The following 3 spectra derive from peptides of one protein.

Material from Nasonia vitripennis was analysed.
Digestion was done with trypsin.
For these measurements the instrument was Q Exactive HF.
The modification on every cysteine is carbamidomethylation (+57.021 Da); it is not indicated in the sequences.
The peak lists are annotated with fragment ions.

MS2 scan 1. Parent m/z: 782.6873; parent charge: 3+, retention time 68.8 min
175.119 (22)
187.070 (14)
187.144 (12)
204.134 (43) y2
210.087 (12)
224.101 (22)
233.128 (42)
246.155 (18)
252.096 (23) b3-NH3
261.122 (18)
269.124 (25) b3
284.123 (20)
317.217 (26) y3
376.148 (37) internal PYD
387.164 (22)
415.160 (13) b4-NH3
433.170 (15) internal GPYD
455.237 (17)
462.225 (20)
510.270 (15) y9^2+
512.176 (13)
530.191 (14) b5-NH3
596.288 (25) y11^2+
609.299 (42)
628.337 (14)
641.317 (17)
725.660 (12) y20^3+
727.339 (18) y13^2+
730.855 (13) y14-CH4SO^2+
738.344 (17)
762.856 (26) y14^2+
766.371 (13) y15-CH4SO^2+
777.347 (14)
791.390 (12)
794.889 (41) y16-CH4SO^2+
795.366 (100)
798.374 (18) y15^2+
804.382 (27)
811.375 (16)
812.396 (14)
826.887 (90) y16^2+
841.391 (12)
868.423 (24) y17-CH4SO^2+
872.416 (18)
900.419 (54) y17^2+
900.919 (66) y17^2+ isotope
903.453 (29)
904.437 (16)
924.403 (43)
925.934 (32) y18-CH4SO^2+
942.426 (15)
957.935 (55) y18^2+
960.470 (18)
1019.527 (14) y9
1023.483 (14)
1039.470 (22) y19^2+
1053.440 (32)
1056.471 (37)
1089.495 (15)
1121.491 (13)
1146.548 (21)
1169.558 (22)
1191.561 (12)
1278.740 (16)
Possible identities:
* NGPYDFGAAFDGDGDRNM(ox)IIGK	confident
Apparently also in the isolation window: AFVHWYVGEGM(ox)EEGEFSEAR (3+), giving 175.119 y1 | 246.155 y2 | 455.237 b4 | 609.299 y5 | 641.317 b5 | 738.344 y6 | 795.366 y7 | 804.382 b6 | 903.453 b7 | 924.403 y8 | 960.470 b8 | 1053.440 y9

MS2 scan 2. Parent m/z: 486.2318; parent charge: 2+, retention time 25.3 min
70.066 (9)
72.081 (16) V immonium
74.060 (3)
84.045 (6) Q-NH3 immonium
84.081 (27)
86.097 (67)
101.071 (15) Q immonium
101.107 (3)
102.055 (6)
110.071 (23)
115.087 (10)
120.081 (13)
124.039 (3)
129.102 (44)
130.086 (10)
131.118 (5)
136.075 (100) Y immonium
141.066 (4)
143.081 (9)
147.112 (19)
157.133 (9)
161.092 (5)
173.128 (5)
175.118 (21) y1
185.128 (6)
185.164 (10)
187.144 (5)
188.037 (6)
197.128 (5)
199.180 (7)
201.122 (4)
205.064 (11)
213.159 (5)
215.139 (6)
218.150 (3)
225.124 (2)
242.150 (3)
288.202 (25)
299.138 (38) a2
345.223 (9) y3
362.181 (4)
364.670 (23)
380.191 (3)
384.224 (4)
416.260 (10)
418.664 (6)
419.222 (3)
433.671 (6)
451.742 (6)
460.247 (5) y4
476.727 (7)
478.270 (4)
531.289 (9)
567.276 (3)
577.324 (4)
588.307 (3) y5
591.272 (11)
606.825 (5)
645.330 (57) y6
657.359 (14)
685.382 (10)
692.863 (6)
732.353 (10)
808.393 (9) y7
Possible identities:
* YYGQDAVR	confident

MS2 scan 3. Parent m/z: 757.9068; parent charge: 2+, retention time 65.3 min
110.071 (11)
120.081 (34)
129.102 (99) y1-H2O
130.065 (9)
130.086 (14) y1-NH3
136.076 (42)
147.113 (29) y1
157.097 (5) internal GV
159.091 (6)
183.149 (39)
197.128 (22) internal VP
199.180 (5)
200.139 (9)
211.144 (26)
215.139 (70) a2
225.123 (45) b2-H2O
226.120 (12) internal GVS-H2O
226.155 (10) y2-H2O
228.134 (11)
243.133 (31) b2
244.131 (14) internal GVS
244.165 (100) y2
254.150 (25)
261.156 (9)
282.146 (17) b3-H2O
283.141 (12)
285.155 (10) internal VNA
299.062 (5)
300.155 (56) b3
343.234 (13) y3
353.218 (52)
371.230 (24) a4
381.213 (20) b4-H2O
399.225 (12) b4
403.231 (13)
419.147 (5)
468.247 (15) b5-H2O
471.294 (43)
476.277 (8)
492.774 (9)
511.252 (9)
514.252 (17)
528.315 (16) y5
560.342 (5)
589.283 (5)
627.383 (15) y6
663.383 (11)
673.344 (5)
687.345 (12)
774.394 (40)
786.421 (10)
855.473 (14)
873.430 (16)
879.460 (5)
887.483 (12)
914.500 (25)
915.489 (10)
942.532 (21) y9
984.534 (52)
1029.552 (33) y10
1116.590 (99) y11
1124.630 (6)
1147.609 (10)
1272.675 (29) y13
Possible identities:
* ELGVSSSDLVNAVPK	confident

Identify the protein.
phosphoglucomutase (alpha-D-glucose-1,6-bisphosphate-dependent) (100124235, A0A7M7LMW8).

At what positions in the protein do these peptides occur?
YYGQDAVR (65-72), ELGVSSSDLVNAVPK (241-255), NGPYDFGAAFDGDGDRNMIIGK (279-300).

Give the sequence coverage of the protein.
The peptides cover 45 of the 563 residues, i.e. 8%.